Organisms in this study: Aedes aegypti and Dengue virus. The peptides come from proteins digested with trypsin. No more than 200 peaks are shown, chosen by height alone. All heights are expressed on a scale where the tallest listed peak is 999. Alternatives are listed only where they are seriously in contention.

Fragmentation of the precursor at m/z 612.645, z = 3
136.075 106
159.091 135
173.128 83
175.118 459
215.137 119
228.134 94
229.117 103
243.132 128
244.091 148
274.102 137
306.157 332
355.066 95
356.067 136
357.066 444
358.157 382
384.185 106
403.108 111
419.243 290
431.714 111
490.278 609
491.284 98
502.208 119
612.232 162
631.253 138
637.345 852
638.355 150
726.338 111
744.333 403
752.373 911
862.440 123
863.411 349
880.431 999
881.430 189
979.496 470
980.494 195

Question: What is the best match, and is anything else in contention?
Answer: LEDLSDAIVQDFALMR
Reliability: 0.99

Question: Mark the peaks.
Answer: [(175.118, "y(1)+"), (215.137, "a(2)+"), (228.134, "internal VQ"), (229.117, "internal DL"), (243.132, "b(2)+"), (244.091, "internal QD"), (274.102, "internal SDA"), (306.157, "y(2)+"), (358.157, "b(3)+"), (419.243, "y(3)+"), (431.714, "y(7)-H2O++"), (490.278, "y(4)+"), (491.284, "y(4)+ isotope"), (637.345, "y(5)+"), (726.338, "b(7)-H2O+"), (744.333, "b(7)+"), (752.373, "y(6)+"), (863.411, "y(7)-NH3+"), (880.431, "y(7)+"), (881.430, "y(7)+ isotope"), (979.496, "y(8)+"), (980.494, "y(8)+ isotope")]

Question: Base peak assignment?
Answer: The peak at m/z 880.431 is the ion y(7)+, which here means the last 7 residues (QDFALMR), charge 1+.